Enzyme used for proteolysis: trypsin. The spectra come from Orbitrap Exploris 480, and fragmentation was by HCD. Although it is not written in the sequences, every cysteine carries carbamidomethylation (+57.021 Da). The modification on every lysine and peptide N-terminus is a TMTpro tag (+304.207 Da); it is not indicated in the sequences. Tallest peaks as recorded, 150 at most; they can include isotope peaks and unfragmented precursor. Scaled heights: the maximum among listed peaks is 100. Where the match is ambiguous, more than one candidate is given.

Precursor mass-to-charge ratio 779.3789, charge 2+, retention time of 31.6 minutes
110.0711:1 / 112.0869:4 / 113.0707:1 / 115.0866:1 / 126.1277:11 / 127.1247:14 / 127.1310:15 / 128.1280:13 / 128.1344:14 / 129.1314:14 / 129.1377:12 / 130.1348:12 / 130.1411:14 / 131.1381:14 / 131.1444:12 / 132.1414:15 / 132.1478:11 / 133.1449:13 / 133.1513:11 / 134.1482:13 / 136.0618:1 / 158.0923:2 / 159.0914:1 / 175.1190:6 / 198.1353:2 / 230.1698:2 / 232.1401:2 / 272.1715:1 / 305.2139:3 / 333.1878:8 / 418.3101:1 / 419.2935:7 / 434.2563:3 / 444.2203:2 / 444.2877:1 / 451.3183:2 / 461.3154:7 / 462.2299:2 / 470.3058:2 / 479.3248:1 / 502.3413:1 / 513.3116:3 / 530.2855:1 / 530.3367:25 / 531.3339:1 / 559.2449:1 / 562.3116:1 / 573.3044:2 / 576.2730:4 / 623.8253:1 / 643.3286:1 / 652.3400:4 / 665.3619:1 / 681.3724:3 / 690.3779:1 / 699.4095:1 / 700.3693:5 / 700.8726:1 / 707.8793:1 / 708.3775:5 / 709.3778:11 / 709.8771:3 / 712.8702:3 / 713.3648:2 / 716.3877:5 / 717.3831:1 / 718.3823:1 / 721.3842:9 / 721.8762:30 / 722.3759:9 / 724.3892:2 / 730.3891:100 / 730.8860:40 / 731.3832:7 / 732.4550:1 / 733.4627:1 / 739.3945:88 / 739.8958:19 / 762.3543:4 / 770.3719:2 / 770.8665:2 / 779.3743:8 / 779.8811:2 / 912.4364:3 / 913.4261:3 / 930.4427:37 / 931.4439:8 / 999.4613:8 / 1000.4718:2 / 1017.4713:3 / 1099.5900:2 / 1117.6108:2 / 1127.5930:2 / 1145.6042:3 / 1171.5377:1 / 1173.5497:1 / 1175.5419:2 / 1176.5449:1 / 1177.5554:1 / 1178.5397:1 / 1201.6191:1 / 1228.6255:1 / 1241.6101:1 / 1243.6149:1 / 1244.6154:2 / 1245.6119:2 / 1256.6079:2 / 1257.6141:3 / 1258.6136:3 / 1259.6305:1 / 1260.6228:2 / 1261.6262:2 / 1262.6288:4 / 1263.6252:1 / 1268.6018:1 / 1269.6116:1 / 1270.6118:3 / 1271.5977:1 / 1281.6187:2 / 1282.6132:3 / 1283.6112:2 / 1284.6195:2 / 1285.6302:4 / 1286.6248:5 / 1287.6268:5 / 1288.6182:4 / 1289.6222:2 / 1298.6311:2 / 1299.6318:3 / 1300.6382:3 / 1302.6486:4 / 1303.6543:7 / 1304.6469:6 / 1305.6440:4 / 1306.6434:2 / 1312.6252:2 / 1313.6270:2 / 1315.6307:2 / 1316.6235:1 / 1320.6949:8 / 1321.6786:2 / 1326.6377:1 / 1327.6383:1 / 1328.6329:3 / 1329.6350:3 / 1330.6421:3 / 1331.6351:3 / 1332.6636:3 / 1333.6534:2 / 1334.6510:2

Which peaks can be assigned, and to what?
730.3891 p-H3PO4^2+, 730.8860 p-H3PO4^2+ M+1, 930.4427 y8, 530.3367 b2-H3PO4, 132.1414 reporter, 127.1310 reporter, 131.1381 reporter, 129.1314 reporter, 130.1411 reporter, 127.1247 reporter, 128.1344 reporter, 128.1280 reporter, 133.1449 reporter, 134.1482 reporter, 130.1348 reporter, 129.1377 reporter, 131.1444 reporter, 132.1478 reporter, 133.1513 reporter, 126.1277 reporter, 333.1878 y3, 999.4613 y9-H3PO4, 779.3743 p^2+, 931.4439 y8 M+1, 731.3832 p-H3PO4^2+ M+2, 461.3154 b1, 175.1190 y1, 762.3543 y6, 112.0869 imm(R-NH3), 576.2730 y5, 305.2139 whole tag, 912.4364 y8-H2O, 462.2299 y4, 232.1401 y2, 1000.4718 y9-H3PO4 M+1, 1127.5930 b7-H3PO4, 779.8811 p^2+ M+1, 770.8665 p-NH3^2+, 444.2203 y4-H2O, 770.3719 p-H2O^2+, 158.0923 y1-NH3, 559.2449 y5-NH3, 159.0914 imm(W), 643.3286 b9-H3PO4^2+

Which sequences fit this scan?
RS(ph)PAWNETGR
Probability correct: 99%

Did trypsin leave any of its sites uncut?
1 missed: after R1.